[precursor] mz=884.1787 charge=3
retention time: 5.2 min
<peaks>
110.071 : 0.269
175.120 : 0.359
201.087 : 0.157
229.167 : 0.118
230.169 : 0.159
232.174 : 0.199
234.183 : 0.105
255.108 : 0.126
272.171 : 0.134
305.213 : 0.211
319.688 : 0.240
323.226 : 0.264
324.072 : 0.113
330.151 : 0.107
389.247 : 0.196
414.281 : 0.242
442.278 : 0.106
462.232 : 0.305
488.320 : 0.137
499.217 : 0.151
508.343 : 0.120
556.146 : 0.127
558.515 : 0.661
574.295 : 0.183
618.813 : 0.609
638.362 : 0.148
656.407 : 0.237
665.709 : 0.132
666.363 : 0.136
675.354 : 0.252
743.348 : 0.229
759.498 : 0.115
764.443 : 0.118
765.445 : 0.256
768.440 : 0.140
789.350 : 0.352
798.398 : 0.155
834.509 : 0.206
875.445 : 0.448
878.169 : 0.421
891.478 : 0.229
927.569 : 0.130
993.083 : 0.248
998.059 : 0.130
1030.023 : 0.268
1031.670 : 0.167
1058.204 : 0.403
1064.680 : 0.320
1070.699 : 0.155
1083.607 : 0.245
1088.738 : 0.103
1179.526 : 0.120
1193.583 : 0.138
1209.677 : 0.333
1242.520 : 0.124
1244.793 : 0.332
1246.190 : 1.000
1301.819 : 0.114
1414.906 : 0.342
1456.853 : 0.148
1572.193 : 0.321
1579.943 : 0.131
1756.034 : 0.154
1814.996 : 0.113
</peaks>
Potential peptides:
- [TMTpro]-HSHAGELEALGGVK[TMTpro]PAVLTR, 99%
Chemical formula: C105[13C]14H198N30[15N]4O33; Precursor error: -2.6 ppm; Measured neutral mass: 2649.514 Da; Order not shown by the fragments: S2-H3, A4-E6, L7-A9, G12-K14, P15-A16, L18-T19
Assigned peaks:
<peaks>
110.071 : 0.269 [immonium H]
175.120 : 0.359 [y1]
201.087 : 0.157 [?]
229.167 : 0.118 [?]
230.169 : 0.159 [?]
232.174 : 0.199 [?]
234.183 : 0.105 [?]
255.108 : 0.126 [?]
272.171 : 0.134 [?]
305.213 : 0.211 [cleaved tag]
319.688 : 0.240 [?]
323.226 : 0.264 [?]
324.072 : 0.113 [?]
330.151 : 0.107 [?]
389.247 : 0.196 [y3]
414.281 : 0.242 [a1]
442.278 : 0.106 [b1]
462.232 : 0.305 [b6++]
488.320 : 0.137 [y4]
499.217 : 0.151 [?]
508.343 : 0.120 [?]
556.146 : 0.127 [?]
558.515 : 0.661 [?]
574.295 : 0.183 [b8-H2O++]
618.813 : 0.609 [b9++]
638.362 : 0.148 [a3]
656.407 : 0.237 [y6]
665.709 : 0.132 [?]
666.363 : 0.136 [b3]
675.354 : 0.252 [b10++]
743.348 : 0.229 [?]
759.498 : 0.115 [?]
764.443 : 0.118 [?]
765.445 : 0.256 [?]
768.440 : 0.140 [?]
789.350 : 0.352 [?]
798.398 : 0.155 [?]
834.509 : 0.206 [?]
875.445 : 0.448 [?]
878.169 : 0.421 [p-H2O+++]
891.478 : 0.229 [?]
927.569 : 0.130 [?]
993.083 : 0.248 [y17++]
998.059 : 0.130 [b14++]
1030.023 : 0.268 [?]
1031.670 : 0.167 [?]
1058.204 : 0.403 [?]
1064.680 : 0.320 [?]
1070.699 : 0.155 [y7-H2O]
1083.607 : 0.245 [?]
1088.738 : 0.103 [?]
1179.526 : 0.120 [?]
1193.583 : 0.138 [?]
1209.677 : 0.333 [?]
1242.520 : 0.124 [?]
1244.793 : 0.332 [y9]
1246.190 : 1.000 [?]
1301.819 : 0.114 [y10]
1414.906 : 0.342 [y11]
1456.853 : 0.148 [?]
1572.193 : 0.321 [?]
1579.943 : 0.131 [?]
1756.034 : 0.154 [?]
1814.996 : 0.113 [?]
</peaks>

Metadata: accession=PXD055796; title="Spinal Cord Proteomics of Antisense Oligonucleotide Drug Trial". Derived from Homo sapiens. Conditions of this sample: run type: fraction series; material: spinal cord tissue; extract: high-pH reversed-phase peptide fraction; fraction: 05. The enzyme used for digestion was trypsin. The spectra come from Orbitrap Astral, and fragmentation was by HCD.